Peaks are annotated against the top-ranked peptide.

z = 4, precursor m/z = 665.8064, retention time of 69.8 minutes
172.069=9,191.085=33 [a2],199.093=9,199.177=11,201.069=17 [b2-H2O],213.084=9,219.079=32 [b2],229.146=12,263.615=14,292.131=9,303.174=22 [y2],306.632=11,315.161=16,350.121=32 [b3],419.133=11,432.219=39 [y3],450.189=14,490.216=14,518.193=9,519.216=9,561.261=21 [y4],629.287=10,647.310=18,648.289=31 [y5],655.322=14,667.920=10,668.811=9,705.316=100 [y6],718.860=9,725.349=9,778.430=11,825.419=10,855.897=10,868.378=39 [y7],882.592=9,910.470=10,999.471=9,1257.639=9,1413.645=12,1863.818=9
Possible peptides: {"SMMSVQSSLVMHPIYTYGSEEQR": "90%"}
Molecular formula: C113H178N30O38S3 | Monoisotopic mass: 2659.2080 Da | Intensity explained: 53% | Bonds covered: 8 of 22 | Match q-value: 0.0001 | Protein match: Glutaryl-CoA dehydrogenase, mitochondrial (Gcdh, A6IY64) | Protein positions: 148-170 | Order taken from the database: S1-M2, S4-T16, Q22-R23

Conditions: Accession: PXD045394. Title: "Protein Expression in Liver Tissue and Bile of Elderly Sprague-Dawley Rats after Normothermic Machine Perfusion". The sample is from Rattus norvegicus. Enzyme used for proteolysis: trypsin. Data were collected on impact II.